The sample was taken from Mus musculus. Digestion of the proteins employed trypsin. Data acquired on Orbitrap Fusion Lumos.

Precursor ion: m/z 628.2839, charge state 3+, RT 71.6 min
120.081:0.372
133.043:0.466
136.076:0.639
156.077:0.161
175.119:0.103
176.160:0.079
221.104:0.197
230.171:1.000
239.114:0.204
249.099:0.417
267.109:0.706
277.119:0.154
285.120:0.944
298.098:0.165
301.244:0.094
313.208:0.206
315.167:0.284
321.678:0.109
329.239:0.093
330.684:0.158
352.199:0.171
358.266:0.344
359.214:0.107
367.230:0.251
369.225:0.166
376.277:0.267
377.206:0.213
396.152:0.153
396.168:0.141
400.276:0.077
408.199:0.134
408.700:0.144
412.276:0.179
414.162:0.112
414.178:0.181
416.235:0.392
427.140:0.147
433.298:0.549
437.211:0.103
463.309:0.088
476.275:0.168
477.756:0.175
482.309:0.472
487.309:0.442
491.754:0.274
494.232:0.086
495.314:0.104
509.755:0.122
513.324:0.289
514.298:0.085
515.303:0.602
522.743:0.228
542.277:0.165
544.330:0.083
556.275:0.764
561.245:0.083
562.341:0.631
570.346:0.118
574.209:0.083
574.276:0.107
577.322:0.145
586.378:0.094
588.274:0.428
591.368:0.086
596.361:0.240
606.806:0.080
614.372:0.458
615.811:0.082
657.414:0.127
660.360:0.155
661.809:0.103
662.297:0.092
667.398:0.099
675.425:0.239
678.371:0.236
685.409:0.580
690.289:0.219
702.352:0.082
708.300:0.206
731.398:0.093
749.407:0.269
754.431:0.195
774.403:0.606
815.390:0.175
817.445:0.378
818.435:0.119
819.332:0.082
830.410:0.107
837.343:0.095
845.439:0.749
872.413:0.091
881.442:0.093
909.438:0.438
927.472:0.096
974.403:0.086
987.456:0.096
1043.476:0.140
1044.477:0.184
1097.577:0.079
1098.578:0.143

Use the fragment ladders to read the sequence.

Precursor m/z 628.2839 at 3+ works out to 1881.830 Da neutral mass.

y series, read from the C-terminus, starting from water plus a proton (19.018):
y2 285.120: +266.102 = possibly E + H (order not shown)
y3 414.162: +129.042 = E
y5 708.300: +294.138 = a gap consistent with F + F
y6 837.343: +129.043 = E
y7 974.403: +137.060 = H
Remainder from the last y ion to MH+: 908.43 = residues not identified by this step

b ladder, starting at 1.007 for a proton, read from the N-terminus:
b1 377.206: +376.199 = M(+15.99) with the terminal +229.16
b2 476.275: +99.069 = V
b3 577.322: +101.047 = T
b4 678.371: +101.049 = T
b5 749.407: +71.036 = A
b6 909.438: +160.031 = C(+57.02)

Reading, N- to C-terminus: (tmt)-M(ox)VTTAC(cam)HE[294.138]E[266.102] (unresolved stretches are given as masses).

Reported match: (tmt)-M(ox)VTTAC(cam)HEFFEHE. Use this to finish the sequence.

FF weighs 294.137, for the gap of 294.138.
HE weighs 266.102, for the gap of 266.102.
Calculated mass 1881.823 Da; observed 1881.830 Da.

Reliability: very strong, 99%
Peak labels: 285.120 [y2]; 414.162 [y3]; 708.300 [y5]; 837.343 [y6]; 974.403 [y7]; 377.206 [b1]; 476.275 [b2]; 577.322 [b3]; 678.371 [b4]; 749.407 [b5]; 909.438 [b6]; 588.274 [b8++]; 661.809 [b9++]; 267.109 [y2-H2O]; 396.152 [y3-H2O]; 690.289 [y5-H2O]; 819.332 [y6-H2O]; 412.276 [b2-CH4SO]; 513.324 [b3-CH4SO]; 614.372 [b4-CH4SO]; 660.360 [b4-H2O]; 685.409 [b5-CH4SO]; 731.398 [b5-H2O]; 845.439 [b6-CH4SO]; 881.442 [a6]; 396.168 [int. HEF-H2O]; 414.178 [int. HEF]; 427.140 [int. C(cam)HE]; 561.245 [int. HEFF]; 574.209 [int. C(cam)HEF]; 120.081 [Imm-F]; 133.043 [Imm-C(cam)]; 230.171 [tag ion]